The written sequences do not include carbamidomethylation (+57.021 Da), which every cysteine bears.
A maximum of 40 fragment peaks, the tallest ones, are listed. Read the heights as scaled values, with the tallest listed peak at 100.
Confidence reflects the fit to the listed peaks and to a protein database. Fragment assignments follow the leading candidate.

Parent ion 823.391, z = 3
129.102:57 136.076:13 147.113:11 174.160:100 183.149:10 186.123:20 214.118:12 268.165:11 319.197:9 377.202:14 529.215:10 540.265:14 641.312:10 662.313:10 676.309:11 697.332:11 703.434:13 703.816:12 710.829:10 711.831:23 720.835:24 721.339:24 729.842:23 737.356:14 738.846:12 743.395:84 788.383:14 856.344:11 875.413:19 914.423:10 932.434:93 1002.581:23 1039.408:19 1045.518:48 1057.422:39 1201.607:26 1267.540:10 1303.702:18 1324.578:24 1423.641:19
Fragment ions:
mz,ion
147.113,y1
377.202,y3
540.265,y4
641.312,y5
788.383,y6
875.413,y7
932.434,y8
1045.518,y9
1201.607,y11
856.344,b6
1057.422,b8
529.215,b8^2
1324.578,b11
1423.641,b12
914.423,b16^2
129.102,y1-H2O
1039.408,b8-H2O
703.816,b12-NH3^2
268.165,int. PLG
136.076,Imm-Y
Best hit: YRYEEDNSPLGVIGSFTYTEK [confident]
Chemical formula: C111H162N26O38
Matched intensity: 51%
Neutral mass: 2467.151 Da

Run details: Enzyme: trypsin. Instrument used: Q Exactive HF.